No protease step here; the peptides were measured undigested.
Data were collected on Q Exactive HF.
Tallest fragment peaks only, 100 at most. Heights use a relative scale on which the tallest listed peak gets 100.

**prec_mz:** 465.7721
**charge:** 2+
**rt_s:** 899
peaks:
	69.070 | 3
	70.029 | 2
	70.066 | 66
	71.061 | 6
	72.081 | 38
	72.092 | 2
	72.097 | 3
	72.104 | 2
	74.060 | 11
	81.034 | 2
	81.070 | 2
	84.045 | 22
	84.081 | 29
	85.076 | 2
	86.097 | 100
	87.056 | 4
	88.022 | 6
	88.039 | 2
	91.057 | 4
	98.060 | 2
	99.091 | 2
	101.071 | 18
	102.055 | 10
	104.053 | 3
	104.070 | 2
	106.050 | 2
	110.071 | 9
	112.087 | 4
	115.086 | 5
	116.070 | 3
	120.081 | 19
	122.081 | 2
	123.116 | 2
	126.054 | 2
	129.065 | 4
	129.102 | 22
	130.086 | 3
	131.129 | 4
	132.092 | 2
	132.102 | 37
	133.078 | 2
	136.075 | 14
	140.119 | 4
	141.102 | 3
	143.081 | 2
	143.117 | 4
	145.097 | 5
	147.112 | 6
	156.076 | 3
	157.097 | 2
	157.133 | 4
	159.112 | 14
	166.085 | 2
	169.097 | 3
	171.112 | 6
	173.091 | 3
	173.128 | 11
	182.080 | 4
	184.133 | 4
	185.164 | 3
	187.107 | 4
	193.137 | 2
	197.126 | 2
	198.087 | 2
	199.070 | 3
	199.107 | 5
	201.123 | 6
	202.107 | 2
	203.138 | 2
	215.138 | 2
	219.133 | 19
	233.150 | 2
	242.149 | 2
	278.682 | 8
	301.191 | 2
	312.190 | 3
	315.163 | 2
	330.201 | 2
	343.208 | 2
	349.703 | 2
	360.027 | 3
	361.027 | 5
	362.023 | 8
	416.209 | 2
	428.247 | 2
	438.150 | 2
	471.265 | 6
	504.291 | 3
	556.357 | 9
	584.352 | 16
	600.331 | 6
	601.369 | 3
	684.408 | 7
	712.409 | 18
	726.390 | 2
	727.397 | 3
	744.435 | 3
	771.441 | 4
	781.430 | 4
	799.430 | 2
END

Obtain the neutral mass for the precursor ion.
A neutral mass of 929.530 Da follows from (m/z − 1.00728) × 2.

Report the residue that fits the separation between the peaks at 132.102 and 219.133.
The interval measures 87.031 and matches serine (S), residue mass 87.032.

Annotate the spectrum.
132.102 y1 +L, 219.133 y2 +S, 744.435 y7, 187.107 b2 +SV, 343.208 b3 +R, 471.265 b5 +AG, 584.352 b6 +L, 712.409 b7 +Q, 201.123 y2-H2O, 169.097 b2-H2O, 781.430 b8-H2O, 159.112 a2, 556.357 a6, 242.149 AGL internal, 72.081 imm. V, 84.045 imm. Q-NH3, 86.097 imm. L/I, 101.071 imm. Q, 112.087 imm. R-NH3

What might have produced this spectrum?
SVRAGLQSL
Probability correct: 98%

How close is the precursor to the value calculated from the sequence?
The theoretical m/z is 465.7720, which gives an error of +0.2 ppm.

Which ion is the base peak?
Identity of m/z 86.097: imm. L/I - the immonium ion of leucine or isoleucine.

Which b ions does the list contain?
b2, b3, b5, b6 and b7.

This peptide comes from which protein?
Target of Myb1 membrane trafficking protein (TOM1, O60784), residues 348 to 356.